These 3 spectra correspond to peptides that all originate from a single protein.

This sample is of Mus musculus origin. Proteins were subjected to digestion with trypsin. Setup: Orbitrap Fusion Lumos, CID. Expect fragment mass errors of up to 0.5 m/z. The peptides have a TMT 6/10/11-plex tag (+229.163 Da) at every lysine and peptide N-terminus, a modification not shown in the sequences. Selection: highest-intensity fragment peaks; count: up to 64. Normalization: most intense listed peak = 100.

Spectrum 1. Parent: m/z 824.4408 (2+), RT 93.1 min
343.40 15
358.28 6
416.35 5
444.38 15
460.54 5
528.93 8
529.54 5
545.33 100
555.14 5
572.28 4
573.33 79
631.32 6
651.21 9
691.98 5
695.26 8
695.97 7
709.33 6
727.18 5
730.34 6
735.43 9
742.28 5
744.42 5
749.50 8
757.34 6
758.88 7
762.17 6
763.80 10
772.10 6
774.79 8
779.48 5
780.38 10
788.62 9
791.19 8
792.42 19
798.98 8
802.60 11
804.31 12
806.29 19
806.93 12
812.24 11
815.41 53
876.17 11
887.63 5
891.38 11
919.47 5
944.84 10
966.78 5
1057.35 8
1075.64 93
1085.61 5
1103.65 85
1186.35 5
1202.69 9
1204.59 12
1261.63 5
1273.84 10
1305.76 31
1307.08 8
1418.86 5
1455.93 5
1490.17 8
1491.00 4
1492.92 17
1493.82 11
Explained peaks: 804.31 is y8, 891.38 is y9, 1075.64 is y11, 1204.59 is y12, 1305.76 is y13, 343.40 is b1, 444.38 is b2, 573.33 is b3, 757.34 is b5, 1103.65 is b9, 1202.69 is b10, 1273.84 is b11, 358.28 is y3-NH3, 730.34 is y7-NH3, 1085.61 is b9-H2O, 1455.93 is b13-H2O, 416.35 is a2, 545.33 is y5 or a3, 815.41 is prec-H2O²⁺
Candidate: LTEPSSGSDVASIR (99%)

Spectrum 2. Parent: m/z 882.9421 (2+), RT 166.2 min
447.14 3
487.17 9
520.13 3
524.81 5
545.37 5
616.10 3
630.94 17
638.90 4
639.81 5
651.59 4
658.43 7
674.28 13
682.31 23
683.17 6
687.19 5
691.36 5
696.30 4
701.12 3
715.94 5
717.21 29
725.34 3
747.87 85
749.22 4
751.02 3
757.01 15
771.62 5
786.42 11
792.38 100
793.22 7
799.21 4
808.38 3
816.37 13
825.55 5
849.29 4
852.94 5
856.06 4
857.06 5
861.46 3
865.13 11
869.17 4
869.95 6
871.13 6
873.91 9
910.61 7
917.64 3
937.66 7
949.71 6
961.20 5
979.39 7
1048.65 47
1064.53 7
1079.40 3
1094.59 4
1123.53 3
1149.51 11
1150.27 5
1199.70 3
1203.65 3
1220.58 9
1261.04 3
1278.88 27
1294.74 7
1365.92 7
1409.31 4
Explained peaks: 487.17 is y4, 717.21 is y6, 816.37 is y7, 979.39 is y8, 1220.58 is y10, 545.37 is b3, 658.43 is b4, 786.42 is b5, 949.71 is b6, 1048.65 is b7, 1149.51 is b8, 1278.88 is b9, 1365.92 is b10, 873.91 is prec-H2O²⁺
Candidate: MAILQYVTESM[Oxidation]AY (99%)

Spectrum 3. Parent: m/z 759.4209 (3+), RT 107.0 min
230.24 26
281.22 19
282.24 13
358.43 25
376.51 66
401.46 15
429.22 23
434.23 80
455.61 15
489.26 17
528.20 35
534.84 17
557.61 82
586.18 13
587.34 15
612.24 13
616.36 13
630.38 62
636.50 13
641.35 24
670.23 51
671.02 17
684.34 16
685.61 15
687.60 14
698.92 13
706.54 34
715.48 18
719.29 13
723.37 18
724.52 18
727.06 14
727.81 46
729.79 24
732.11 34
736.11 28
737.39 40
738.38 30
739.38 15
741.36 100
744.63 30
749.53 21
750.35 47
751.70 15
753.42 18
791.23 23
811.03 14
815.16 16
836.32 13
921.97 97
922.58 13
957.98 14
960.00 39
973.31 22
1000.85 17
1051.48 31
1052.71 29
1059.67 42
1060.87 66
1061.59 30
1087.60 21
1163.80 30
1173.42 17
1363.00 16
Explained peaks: 434.23 is y4, 636.50 is y6, 723.37 is y7, 836.32 is y8, 1163.80 is y11, 960.00 is y16²⁺, 358.43 is b1, 429.22 is b2, 528.20 is b3, 641.35 is b4, 557.61 is b6²⁺, 670.23 is b8²⁺, 921.97 is b13²⁺, 957.98 is b14²⁺, 1051.48 is b16²⁺, 401.46 is a2
Candidate: QAVLDKPETLSSDASTR (99%)

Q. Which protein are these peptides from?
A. Very long-chain specific acyl-CoA dehydrogenase, mitochondrial (Acadvl, P50544).

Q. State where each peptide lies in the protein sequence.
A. QAVLDKPETLSSDASTR (47-63), LTEPSSGSDVASIR (217-230), MAILQYVTESMAY (387-399).

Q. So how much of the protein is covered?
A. The coverage comes to 44 of 656 residues, or 7%.